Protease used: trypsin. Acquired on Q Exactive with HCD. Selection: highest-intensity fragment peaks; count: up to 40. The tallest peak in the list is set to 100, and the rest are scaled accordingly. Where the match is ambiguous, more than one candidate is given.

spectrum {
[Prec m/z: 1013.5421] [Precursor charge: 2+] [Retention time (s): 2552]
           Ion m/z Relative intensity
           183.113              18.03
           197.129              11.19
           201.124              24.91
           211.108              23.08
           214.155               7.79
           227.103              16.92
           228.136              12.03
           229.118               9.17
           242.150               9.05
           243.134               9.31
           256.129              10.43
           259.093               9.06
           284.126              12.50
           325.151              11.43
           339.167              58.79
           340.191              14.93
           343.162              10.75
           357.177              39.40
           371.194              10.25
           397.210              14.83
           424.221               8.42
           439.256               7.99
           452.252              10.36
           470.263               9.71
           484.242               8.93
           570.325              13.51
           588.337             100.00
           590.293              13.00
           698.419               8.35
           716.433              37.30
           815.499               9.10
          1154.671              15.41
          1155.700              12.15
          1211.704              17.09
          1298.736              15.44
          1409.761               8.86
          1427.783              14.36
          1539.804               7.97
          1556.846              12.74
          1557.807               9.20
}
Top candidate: EVQLQQSGAELVK(cm)PGASVK
Estimated probability: 0.30
Neutral mass: 2025.070 Da
Labelled peaks:
1556.846,y15
229.118,b2
357.177,b3
470.263,b4
570.325,y11-NH3++
1539.804,y15-NH3
211.108,b2-H2O
339.167,b3-H2O
452.252,b4-H2O
201.124,a2
371.194,int GAEL